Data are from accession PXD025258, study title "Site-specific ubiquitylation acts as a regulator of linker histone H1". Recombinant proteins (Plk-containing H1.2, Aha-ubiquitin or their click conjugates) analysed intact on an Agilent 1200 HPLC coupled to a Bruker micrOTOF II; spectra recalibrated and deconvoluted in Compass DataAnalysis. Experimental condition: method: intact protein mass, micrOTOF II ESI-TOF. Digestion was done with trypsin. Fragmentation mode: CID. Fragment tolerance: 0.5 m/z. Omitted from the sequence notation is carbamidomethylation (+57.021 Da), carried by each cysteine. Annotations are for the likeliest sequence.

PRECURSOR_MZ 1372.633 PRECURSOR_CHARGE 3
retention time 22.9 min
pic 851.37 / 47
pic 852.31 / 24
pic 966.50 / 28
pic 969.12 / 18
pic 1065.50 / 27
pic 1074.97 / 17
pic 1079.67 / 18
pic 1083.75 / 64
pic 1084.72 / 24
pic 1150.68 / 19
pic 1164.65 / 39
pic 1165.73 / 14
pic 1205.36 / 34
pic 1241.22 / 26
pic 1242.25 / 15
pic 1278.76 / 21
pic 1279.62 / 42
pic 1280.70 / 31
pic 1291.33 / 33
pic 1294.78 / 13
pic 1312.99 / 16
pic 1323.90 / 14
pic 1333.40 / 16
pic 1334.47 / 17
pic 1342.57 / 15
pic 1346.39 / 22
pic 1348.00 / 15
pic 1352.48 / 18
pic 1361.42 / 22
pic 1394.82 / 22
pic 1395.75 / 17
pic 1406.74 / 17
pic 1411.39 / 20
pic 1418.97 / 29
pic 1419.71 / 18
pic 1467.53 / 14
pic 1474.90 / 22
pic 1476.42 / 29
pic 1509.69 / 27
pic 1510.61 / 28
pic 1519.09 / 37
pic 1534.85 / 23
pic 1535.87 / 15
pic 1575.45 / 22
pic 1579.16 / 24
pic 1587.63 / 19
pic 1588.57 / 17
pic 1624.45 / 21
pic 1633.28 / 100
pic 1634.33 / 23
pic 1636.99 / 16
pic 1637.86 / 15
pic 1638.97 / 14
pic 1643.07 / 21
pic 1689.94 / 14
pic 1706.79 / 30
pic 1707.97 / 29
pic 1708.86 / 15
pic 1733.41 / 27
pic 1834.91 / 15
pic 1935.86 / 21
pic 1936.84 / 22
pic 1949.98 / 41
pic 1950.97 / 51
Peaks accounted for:
mz,ion
851.37,y7
966.50,y8
1065.50,y9
1164.65,y10
1279.62,y11
1509.69,y13
1708.86,y15
1083.75,y20^2
1241.22,y24^2
1519.09,y29^2
1587.63,y30^2
1079.67,b9
1150.68,b10
1278.76,b11
1406.74,b12
1534.85,b13
1834.91,b17
1949.98,b18
1633.28,b31^2
1733.41,b33^2
1935.86,b36^2
1624.45,b31-18^2
1205.36,y23^2 or b34^3
1706.79,b15 or y32-18^2
852.31,y7 isotope
1165.73,y10 isotope
1280.70,y11 isotope
1535.87,b13 isotope
1950.97,b18 isotope
Peptide: LMEIAQQQHAQQQTAGADASANN[Deamidated]AKDDDVVDAEFEEVK, probability 45%; LMEIAQQQHAQQQTAGADASAN[Deamidated]NAKDDDVVDAEFEEVK, probability 30%; LMEIAQQQHAQQQ[Deamidated]TAGADASANNAKDDDVVDAEFEEVK, probability 10%
Localization is not certain.